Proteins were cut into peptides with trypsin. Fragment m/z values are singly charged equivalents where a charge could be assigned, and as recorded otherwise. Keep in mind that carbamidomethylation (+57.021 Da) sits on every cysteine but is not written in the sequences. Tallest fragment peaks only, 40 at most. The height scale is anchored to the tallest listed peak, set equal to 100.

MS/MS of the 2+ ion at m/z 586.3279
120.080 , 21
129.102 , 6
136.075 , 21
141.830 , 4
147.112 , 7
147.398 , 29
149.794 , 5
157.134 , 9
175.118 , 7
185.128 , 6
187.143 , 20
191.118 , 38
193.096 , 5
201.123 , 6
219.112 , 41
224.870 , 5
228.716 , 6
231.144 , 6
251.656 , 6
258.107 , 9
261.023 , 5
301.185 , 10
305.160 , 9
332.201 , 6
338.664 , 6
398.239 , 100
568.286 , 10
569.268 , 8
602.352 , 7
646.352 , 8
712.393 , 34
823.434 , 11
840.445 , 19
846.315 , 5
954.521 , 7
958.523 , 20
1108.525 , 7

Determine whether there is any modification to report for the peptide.
Nope.

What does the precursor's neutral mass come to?
1170.641 Da, found by subtracting 1.00728 from the m/z and multiplying the difference by 2.

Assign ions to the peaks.
y1 +K 147.112
y3 +PG 301.185
y4 +P 398.239
y7 +SNL 712.393
y8 +Q 840.445
b2 +AF 219.112
b3 +L 332.201
y1-H2O 129.102
y8-NH3 823.434
a2 191.118
F immonium 120.080

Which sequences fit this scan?
AFLQSNLPPGK
Posterior probability: 99%
Runners-up: none found